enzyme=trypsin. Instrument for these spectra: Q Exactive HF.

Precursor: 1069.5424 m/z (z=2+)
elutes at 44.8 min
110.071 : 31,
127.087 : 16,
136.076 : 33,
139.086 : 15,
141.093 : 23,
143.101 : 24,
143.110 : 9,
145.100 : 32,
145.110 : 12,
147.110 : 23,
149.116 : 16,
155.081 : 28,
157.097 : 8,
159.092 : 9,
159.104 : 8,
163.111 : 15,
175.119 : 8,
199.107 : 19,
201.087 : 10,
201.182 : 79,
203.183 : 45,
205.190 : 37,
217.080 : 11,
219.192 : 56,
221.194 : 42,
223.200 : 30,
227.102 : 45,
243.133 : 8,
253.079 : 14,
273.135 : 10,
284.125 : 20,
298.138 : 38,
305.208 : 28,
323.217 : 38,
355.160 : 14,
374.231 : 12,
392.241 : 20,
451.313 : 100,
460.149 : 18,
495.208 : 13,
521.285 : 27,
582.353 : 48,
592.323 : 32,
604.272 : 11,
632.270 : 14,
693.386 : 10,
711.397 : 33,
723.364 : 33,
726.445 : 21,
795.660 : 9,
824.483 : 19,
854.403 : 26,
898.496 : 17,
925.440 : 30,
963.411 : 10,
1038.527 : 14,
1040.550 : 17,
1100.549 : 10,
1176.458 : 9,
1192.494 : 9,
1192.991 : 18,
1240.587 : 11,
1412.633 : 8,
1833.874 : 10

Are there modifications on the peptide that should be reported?
Yes, as follows: an iTRAQ 8-plex tag on the N-terminus and an iTRAQ 8-plex tag on K14.

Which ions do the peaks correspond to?
| m/z | ion |
|---|---|
| 451.313 | y1 +K[+304.2054] |
| 726.445 | y3 +FQ |
| 898.496 | y5 +GD |
| 1100.549 | y7 +SD |
| 392.241 | b1 +[+304.2054]-S |
| 521.285 | b2 +E |
| 592.323 | b3 +A |
| 723.364 | b4 +M |
| 854.403 | b5 +M |
| 925.440 | b6 +A |
| 1038.527 | b7 +L |
| 1240.587 | b9 +SD |
| 1412.633 | b11 +GD |

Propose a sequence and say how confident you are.
1) [+304.2054]-SEAMMALSDGDFQK[+304.2054] | 0.99

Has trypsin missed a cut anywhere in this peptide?
There are none.

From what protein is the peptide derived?
Hsc70-interacting protein (C7M84_013305, A0A423SW82), residues 89 to 102; number of other genes with the same peptide: 1.

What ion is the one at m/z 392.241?
You are looking at b1 at m/z 392.241, which corresponds to the first residue (S), charge 1+.

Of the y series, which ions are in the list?
y1, y3, y5 and y7.